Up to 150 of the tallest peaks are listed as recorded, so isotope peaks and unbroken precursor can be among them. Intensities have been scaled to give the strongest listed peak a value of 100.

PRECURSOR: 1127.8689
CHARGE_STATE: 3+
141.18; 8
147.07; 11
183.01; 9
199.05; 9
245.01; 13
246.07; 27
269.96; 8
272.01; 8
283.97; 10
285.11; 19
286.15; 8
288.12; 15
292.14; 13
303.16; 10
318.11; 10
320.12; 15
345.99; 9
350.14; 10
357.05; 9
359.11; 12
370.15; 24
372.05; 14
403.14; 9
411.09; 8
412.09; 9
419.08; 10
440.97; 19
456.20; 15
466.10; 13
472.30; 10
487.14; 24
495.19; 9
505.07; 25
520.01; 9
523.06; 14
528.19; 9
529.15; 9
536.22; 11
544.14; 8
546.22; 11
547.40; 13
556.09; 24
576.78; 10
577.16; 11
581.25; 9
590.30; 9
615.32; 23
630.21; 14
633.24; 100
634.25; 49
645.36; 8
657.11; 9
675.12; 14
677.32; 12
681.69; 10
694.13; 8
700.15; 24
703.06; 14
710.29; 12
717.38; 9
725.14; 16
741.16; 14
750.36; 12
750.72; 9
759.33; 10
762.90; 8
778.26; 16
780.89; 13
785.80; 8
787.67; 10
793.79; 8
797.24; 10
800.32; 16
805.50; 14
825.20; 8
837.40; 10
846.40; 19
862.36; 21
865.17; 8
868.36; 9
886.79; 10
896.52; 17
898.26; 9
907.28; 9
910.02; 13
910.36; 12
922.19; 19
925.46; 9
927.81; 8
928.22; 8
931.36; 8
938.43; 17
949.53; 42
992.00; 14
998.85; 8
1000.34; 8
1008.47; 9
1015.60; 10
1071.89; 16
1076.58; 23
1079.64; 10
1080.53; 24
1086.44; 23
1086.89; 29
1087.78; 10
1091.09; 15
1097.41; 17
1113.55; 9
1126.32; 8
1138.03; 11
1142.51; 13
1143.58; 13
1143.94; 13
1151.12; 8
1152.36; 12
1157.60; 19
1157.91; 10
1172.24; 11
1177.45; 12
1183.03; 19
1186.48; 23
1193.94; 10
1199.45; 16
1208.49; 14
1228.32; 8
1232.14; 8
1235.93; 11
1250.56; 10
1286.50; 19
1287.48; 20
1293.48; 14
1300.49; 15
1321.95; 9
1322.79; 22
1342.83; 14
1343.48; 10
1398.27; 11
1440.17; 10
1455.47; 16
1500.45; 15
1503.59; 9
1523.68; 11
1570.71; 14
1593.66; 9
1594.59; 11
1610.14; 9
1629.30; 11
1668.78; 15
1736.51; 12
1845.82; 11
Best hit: DGM(+15.99)GGASFASAELSAQSIDDRPAVQVGDPFLEK, 90%
PTMs: oxidation on M3
Molecular formula: C144H225N39O53S
Calculated monoisotopic mass: 3380.5831 Da
Precursor mass error: +0.5 ppm
Explained intensity: 17%
Backbone bonds with an ion: 10 of 32
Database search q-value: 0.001
Taxon: Trichodesmium erythraeum
Measured neutral mass: 3380.585 Da
Explained peaks:
147.07 y1
292.14 a3
320.12 b3
359.11 b4-H2O
487.14 b6-H2O
505.07 b6
536.22 y4
633.24 y5
634.25 y5 13C
805.50 y7
1086.89 y20++
1097.41 b12
1503.59 y29++
1570.71 y14

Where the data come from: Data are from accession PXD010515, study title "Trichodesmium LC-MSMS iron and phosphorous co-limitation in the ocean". The sample is from Trichodesmium erythraeum IMS101. The sample: strain: IMS101. Cleaved with trypsin. Acquisition was done on Orbitrap Fusion. The fragment scans are low resolution (about ±0.5 m/z).